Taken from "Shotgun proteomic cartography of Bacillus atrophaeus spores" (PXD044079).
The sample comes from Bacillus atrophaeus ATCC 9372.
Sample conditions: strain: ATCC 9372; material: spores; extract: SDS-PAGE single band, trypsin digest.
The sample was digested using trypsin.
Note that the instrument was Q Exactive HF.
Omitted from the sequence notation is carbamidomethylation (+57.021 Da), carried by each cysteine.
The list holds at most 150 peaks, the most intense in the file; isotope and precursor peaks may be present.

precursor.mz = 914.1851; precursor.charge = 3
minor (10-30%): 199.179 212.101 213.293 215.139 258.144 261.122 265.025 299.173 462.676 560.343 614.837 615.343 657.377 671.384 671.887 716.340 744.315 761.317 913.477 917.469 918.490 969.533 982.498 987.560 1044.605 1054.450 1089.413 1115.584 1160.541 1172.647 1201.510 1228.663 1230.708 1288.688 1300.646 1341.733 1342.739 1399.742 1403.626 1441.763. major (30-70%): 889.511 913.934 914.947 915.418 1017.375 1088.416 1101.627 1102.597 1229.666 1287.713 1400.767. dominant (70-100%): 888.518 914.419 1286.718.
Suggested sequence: ITKEDEGKTILIIGGAGGVGSIATQLAK
Conf.: 90%
Close rivals: n/a
Formula: C120H210N32O40; From protein: Zinc-type alcohol dehydrogenase-like protein (BATR1942_01760, A0ABM5LU97); Location: 142-169; Order taken from the database: I1-T2, K3-E6, G7-I10, G18-V19, G20-A23, T24-K28
Annotation: y5+ 560.343 | y9+ 888.518 | y11+ 1044.605 | y12+ 1101.627 | y13+ 1172.647 | y14+ 1229.666 | y15+ 1286.718 | b2+ 215.139 | b6+ 716.340 | b10+ 1115.584 | b11+ 1228.663 | b11++ 614.837 | b12+ 1341.733 | b12++ 671.384 | b19-NH3++ 918.490 | internal KE 258.144 | internal IGGA 299.173 | b11++ M+1 615.343 | y15+ M+1 1287.713 | b12+ M+1 1342.739